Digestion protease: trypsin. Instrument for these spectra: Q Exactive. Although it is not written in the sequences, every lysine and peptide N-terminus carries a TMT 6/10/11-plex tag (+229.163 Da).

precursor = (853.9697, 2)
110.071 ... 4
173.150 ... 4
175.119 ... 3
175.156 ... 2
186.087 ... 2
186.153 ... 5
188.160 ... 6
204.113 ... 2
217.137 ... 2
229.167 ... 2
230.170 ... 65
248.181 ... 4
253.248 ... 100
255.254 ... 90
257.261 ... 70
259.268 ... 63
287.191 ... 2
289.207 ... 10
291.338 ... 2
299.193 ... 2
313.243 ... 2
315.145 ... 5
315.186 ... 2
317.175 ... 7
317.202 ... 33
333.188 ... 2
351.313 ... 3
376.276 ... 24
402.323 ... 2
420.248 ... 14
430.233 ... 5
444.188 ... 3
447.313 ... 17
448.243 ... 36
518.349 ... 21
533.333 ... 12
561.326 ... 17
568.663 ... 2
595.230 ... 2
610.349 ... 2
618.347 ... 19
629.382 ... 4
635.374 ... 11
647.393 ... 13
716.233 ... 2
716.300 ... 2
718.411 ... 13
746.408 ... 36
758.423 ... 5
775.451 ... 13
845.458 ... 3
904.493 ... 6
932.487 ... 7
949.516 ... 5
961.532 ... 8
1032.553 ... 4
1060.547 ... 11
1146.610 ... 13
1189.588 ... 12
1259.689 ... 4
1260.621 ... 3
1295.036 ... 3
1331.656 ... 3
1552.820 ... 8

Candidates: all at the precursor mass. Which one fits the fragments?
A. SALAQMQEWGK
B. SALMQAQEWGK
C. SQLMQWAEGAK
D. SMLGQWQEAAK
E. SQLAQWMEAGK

It is D, SMLGQWQEAAK. Totals of matched b and y ions: 3 for A, 3 for B, 5 for C, 18 for D and 4 for E.

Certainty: high, 99%
Assigned peaks: {"230.170": "cleaved tag", "448.243": "b_2", "746.408": "b_5", "317.202": "b_1", "376.276": "y_1", "518.349": "y_3", "618.347": "b_4", "561.326": "b_3", "447.313": "y_2", "420.248": "a_2", "775.451": "y_5", "718.411": "a_5", "647.393": "y_4", "1146.610": "y_8", "533.333": "a_3", "1189.588": "b_8", "1060.547": "b_7", "289.207": "a_1", "961.532": "y_6", "932.487": "b_6", "904.493": "a_6", "430.233": "b_2-H2O", "758.423": "y_5-NH3", "315.145": "internal-QW", "629.382": "y_4-H2O", "1259.689": "y_9", "1032.553": "a_7", "1331.656": "b_10", "1260.621": "b_9", "444.188": "internal-WQE", "845.458": "prec-NH3++", "186.087": "internal-GQ"}